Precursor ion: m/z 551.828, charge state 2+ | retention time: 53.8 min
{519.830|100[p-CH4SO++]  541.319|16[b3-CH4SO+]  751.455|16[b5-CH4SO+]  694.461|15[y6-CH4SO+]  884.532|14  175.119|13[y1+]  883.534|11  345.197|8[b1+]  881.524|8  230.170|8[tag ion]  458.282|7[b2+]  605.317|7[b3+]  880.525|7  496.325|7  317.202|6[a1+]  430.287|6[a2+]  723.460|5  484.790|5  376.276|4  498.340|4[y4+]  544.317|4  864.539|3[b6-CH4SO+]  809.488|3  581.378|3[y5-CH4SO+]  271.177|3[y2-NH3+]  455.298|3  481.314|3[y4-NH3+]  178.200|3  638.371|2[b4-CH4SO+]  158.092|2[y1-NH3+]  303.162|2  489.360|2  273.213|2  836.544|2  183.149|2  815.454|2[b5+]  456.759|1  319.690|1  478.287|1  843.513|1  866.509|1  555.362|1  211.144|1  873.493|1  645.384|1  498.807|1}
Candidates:
1. (tmt)-DLM(ox)PLLR: 99%
Modifications: a TMT 6/10/11-plex tag on the N-terminus and oxidation on M3
Chemical formula: C46[13C]4H88N11[15N]O13S
Theoretical neutral mass: 1101.6419 Da
Share of listed intensity explained: 71%
Backbone bonds with an ion: 5 of 6

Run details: The sample analysed here came from Mus musculus. Conditions of this sample: run type: fraction series; material: liver; genotype: Hlcs floxed; time: 24 h fasted; tmt mix: eGFP-injected control and iCre-injected Hlcs liver knockout; fraction: 3. Protease used: trypsin. Acquired on Orbitrap Fusion Lumos with HCD.